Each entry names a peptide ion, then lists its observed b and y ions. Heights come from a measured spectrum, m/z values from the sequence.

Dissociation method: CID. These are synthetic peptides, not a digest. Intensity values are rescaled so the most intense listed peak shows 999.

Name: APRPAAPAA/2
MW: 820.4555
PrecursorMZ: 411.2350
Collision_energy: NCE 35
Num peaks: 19
161.092 4 y2
169.097 102 b2
247.148 1 b5(2+)
258.145 554 y3
282.666 5 b6(2+)
325.198 27 b3
327.190 1 y7(2+)
329.182 25 y4
331.193 381 b7(2+)
366.711 999 b8(2+)
375.716 29 y8(2+)
422.251 2 b4
493.288 34 b5
497.272 24 y6
564.325 776 b6
653.373 10 y7
661.378 4 b7
732.415 48 b8
750.426 3 y8

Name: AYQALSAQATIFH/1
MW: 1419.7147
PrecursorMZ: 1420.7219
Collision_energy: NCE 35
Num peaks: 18
434.203 42 b4
517.277 73 y4
547.287 158 b5
588.314 197 y5
634.320 102 b6
705.357 163 b7
716.373 126 y6
787.410 192 y7
833.415 261 b8
874.442 378 y8
904.452 469 b9
987.526 999 y9
1005.500 316 b10
1058.563 167 y10
1118.584 202 b11
1186.621 65 y11
1265.652 402 b12
1349.685 55 y12

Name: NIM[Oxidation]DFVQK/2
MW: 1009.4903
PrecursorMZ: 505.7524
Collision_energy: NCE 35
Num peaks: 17
147.113 21 y1
228.134 205 b2
261.158 23 y4(2+)
275.171 40 y2
318.671 3 y5(2+)
374.240 67 y3
375.170 129 b3
392.189 149 y6(2+)
448.731 195 y7(2+)
490.197 76 b4
521.308 66 y4
636.335 211 y5
637.265 111 b5
736.333 92 b6
783.371 999 y6
864.392 107 b7
896.455 17 y7

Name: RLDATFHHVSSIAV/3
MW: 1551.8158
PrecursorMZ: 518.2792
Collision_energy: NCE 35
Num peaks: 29
189.123 46 y2
228.632 1 b4(2+)
270.192 1 b2
302.207 4 y3
352.690 1 b6(2+)
385.219 10 b3
389.239 4 y4
421.219 3 b7(2+)
425.233 6 y8(2+)
476.271 7 y5
489.749 22 b8(2+)
498.767 6 y9(2+)
539.283 28 b9(2+)
549.291 1 y10(2+)
557.304 2 b5
575.340 3 y6
582.799 18 b10(2+)
584.809 10 y11(2+)
626.315 49 b11(2+)
642.323 1 y12(2+)
682.857 366 b12(2+)
698.865 1 y13(2+)
704.373 15 b6
712.399 1 y7
718.376 999 b13(2+)
841.432 3 b7
849.458 1 y8
978.490 1 b8
1077.559 1 b9

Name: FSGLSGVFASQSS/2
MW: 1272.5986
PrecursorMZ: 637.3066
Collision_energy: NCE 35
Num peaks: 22
193.082 24 y2
235.108 20 b2
292.129 12 b3
321.140 46 y3
405.213 67 b4
408.173 224 y4
479.210 211 y5
492.245 73 b5
549.267 45 b6
626.278 999 y6
648.335 450 b7
725.346 32 y7
782.368 99 y8
795.404 266 b8
866.441 374 b9
869.400 148 y9
953.473 68 b10
982.484 7 y10
1039.505 7 y11
1081.531 141 b11
1126.537 13 y12
1168.563 12 b12

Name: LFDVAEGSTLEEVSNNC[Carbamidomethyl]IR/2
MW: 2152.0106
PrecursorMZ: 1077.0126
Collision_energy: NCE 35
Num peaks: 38
376.187 18 b3
448.234 67 y3
475.255 14 b4
546.292 61 b5
562.277 152 y4
617.298 26 y10(2+)
675.335 70 b6
676.320 235 y5
711.338 6 y12(2+)
732.356 56 b7
763.352 999 y6
804.370 28 y14(2+)
819.388 52 b8
839.889 64 y15(2+)
862.420 380 y7
889.423 90 y16(2+)
920.436 66 b9
946.936 41 y17(2+)
991.463 443 y8
1020.471 97 y18(2+)
1033.520 327 b10
1120.505 430 y9
1162.563 124 b11
1233.589 228 y10
1291.605 146 b12
1334.637 228 y11
1390.674 309 b13
1421.669 87 y12
1477.706 72 b14
1478.690 315 y13
1591.749 48 b15
1607.733 202 y14
1678.770 79 y15
1705.792 42 b16
1777.839 4 y16
1865.822 18 b17
1892.865 12 y17
1978.906 62 b18

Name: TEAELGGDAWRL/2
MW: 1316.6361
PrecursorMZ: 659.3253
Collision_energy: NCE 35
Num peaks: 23
231.098 130 b2
288.203 168 y2
302.135 87 b3
359.188 1 y6(2+)
431.177 181 b4
444.240 16 y8(2+)
474.282 159 y3
544.261 430 b5
544.280 430 y10(2+)
545.319 187 y4
593.778 941 b11(2+)
601.283 101 b6
608.801 12 y11(2+)
717.368 293 y6
773.331 82 b8
774.389 999 y7
844.368 80 b9
887.473 371 y8
1016.516 99 y9
1030.448 140 b10
1087.553 260 y10
1186.549 5 b11
1216.596 1 y11

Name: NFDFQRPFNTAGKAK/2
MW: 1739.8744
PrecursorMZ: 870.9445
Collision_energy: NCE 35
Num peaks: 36
262.119 29 b2
345.201 5 y7(2+)
346.245 28 y3
377.146 67 b3
403.266 66 y4
453.217 1 b7(2+)
467.261 9 y9(2+)
474.303 51 y5
524.214 31 b4
545.312 4 y10(2+)
575.351 72 y6
634.296 36 b10(2+)
652.273 59 b5
669.815 27 b11(2+)
682.875 835 y12(2+)
689.394 87 y7
698.326 54 b12(2+)
740.389 226 y13(2+)
762.373 52 b13(2+)
797.892 999 b14(2+)
808.374 539 b6
813.923 77 y14(2+)
836.462 50 y8
905.426 17 b7
933.515 250 y9
1052.495 97 b8
1089.616 79 y10
1166.538 124 b9
1217.675 27 y11
1267.585 77 b10
1338.623 246 b11
1364.743 23 y12
1395.644 178 b12
1479.770 18 y13
1523.739 96 b13
1594.776 15 b14

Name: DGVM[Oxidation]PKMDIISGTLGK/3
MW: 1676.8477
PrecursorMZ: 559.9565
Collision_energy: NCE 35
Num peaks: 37
159.113 9 y3(2+)
173.056 8 b2
204.134 100 y2
238.147 41 y5(2+)
272.124 169 b3
281.663 97 y6(2+)
317.218 115 y3
338.205 430 y7(2+)
388.177 53 b7(2+)
394.747 57 y8(2+)
418.266 98 y4
419.159 371 b4
445.691 216 b8(2+)
452.261 75 y9(2+)
475.287 859 y5
502.233 999 b9(2+)
516.212 250 b5
517.781 174 y10(2+)
558.775 6 b10(2+)
562.320 19 y6
602.291 553 b11(2+)
630.355 407 y12(2+)
630.802 407 b12(2+)
644.307 155 b6
675.404 729 y7
703.873 709 y13(2+)
737.868 50 b14(2+)
753.407 72 y14(2+)
766.378 180 b15(2+)
775.348 114 b7
788.488 91 y8
890.375 214 b8
903.515 22 y9
1003.459 641 b9
1034.555 25 y10
1116.543 34 b10
1259.703 3 y12

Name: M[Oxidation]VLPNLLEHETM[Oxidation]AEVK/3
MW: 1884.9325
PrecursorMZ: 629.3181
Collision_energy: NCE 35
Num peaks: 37
246.181 22 y2
247.111 71 b2
297.152 6 y5(2+)
360.195 140 b3
375.224 2 y3
412.197 1 y7(2+)
446.261 4 y4
457.248 1 b4
480.726 13 y8(2+)
532.284 7 b9(2+)
545.248 7 y9(2+)
571.291 4 b5
593.296 74 y5
596.805 9 b10(2+)
601.790 46 y10(2+)
658.332 5 y11(2+)
684.375 7 b6
694.344 14 y6
715.353 16 y12(2+)
720.847 2 b12(2+)
756.365 12 b13(2+)
763.880 999 y13(2+)
797.459 3 b7
820.422 691 y14(2+)
820.887 691 b14(2+)
823.387 18 y7
869.956 56 y15(2+)
870.421 56 b15(2+)
926.502 4 b8
960.445 9 y8
1063.560 1 b9
1089.488 5 y9
1192.603 1 b10
1202.572 2 y10
1293.651 1 b11
1315.656 1 y11
1440.686 1 b12

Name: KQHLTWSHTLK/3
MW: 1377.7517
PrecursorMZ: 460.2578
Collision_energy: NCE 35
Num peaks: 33
129.084 10 b2(2+)
147.113 74 y1
181.126 3 y3(2+)
197.614 19 b3(2+)
249.655 81 y4(2+)
254.156 42 b4(2+)
257.161 36 b2
260.197 61 y2
293.171 59 y5(2+)
304.679 383 b5(2+)
361.245 112 y3
386.211 219 y6(2+)
394.220 207 b3
397.719 159 b6(2+)
436.735 292 y7(2+)
441.235 161 b7(2+)
493.277 217 y8(2+)
498.303 147 y4
507.304 97 b4
509.764 83 b8(2+)
560.288 134 b9(2+)
561.806 255 y9(2+)
585.336 419 y5
608.352 746 b5
616.830 999 b10(2+)
625.836 225 y10(2+)
771.415 498 y6
794.431 17 b6
872.462 148 y7
881.463 9 b7
985.547 25 y8
1018.522 1 b8
1122.605 1 y9

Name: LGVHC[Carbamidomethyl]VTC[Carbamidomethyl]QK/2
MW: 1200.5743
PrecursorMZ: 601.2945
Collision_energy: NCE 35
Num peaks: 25
171.113 1 b2
270.181 9 b3
275.171 62 y2
284.139 2 b5(2+)
333.673 7 b6(2+)
384.197 11 b7(2+)
398.178 12 y6(2+)
407.240 172 b4
435.202 137 y3
464.212 15 b8(2+)
466.707 999 y7(2+)
516.242 172 y8(2+)
528.242 23 b9(2+)
536.250 303 y4
544.752 189 y9(2+)
567.271 131 b5
635.318 193 y5
666.339 152 b6
767.387 126 b7
795.349 632 y6
927.418 96 b8
932.408 185 y7
1031.476 9 y8
1055.476 131 b9
1088.498 3 y9

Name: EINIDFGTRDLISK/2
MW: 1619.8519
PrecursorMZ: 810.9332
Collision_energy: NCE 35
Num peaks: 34
234.145 84 y2
243.134 12 b2
347.229 114 y3
357.177 131 b3
445.259 6 y8(2+)
460.313 314 y4
470.261 45 b4
518.793 267 y9(2+)
575.340 79 y5
576.306 46 y10(2+)
581.280 67 b10(2+)
585.288 162 b5
632.848 100 y11(2+)
637.822 46 b11(2+)
689.870 428 y12(2+)
694.364 15 b12(2+)
731.441 63 y6
732.356 57 b6
737.880 45 b13(2+)
746.412 289 y13(2+)
789.378 29 b7
832.489 56 y7
889.510 331 y8
890.425 127 b8
1036.579 999 y9
1046.526 91 b9
1151.605 490 y10
1161.553 475 b10
1264.690 72 y11
1274.638 265 b11
1378.733 98 y12
1387.722 690 b12
1474.754 150 b13
1491.817 1 y13

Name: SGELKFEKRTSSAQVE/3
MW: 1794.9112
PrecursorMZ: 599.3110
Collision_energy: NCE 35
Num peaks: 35
247.129 89 y2
258.145 2 b5(2+)
274.103 17 b3
331.679 1 b6(2+)
375.187 4 y3
387.187 10 b4
396.200 3 b7(2+)
439.222 1 y8(2+)
446.225 2 y4
460.248 1 b8(2+)
503.270 40 y9(2+)
515.282 7 b5
538.298 42 b9(2+)
567.791 7 y10(2+)
620.289 1 y6
632.338 21 b11(2+)
641.325 13 y11(2+)
662.351 4 b6
675.854 24 b12(2+)
705.373 18 y12(2+)
711.373 128 b13(2+)
721.336 4 y7
761.915 41 y13(2+)
775.402 999 b14(2+)
791.393 31 b7
824.936 669 b15(2+)
854.947 3 y15(2+)
877.437 2 y8
919.488 3 b8
1005.532 1 y9
1075.589 1 b9
1134.575 3 y10
1176.637 1 b10
1263.669 1 b11
1421.738 1 b13